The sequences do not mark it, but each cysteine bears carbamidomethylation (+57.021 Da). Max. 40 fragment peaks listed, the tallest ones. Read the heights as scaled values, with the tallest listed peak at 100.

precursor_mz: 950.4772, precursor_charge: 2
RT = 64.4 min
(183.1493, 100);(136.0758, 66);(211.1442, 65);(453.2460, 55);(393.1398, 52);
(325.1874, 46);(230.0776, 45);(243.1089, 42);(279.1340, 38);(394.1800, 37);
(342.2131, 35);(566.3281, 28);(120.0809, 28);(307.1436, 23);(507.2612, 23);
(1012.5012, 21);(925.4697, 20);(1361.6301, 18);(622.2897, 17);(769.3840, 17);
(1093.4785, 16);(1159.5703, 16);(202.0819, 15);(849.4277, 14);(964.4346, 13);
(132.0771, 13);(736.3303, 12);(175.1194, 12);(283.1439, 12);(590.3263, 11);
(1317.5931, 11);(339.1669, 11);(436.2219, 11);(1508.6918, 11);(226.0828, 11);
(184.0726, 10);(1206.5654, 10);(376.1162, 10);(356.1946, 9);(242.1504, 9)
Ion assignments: 307.1436 y2; 394.1800 y3; 507.2612 y4; 622.2897 y5; 736.3303 y6; 964.4346 y8; 1093.4785 y9; 1206.5654 y10; 211.1442 b2; 325.1874 b3; 453.2460 b4; 566.3281 b5; 1317.5931 y11-NH3; 436.2219 b4-NH3; 183.1493 a2; 202.0819 int ND-CO; 230.0776 int ND; 242.1504 int QL; 243.1089 int NQ; 356.1946 int LNQ
Interpretation: (+26.02)-ALNQLQIEDLNDLSCK
Certainty: fairly confident
Runners-up: none
Modifications: an acetaldehyde adduct on the N-terminus; Error: -0.5 ppm; Source protein: Ice nucleation protein (PROFUN_00189, A0A2P6P0Y4); Protein positions: 449-464; Protein's organism: Planoprotostelium fungivorum; Order not shown by the fragments: A1-L2, D9-L10, C15-K16

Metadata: The proteins had been digested by trypsin. Spectra were acquired on Q Exactive HF.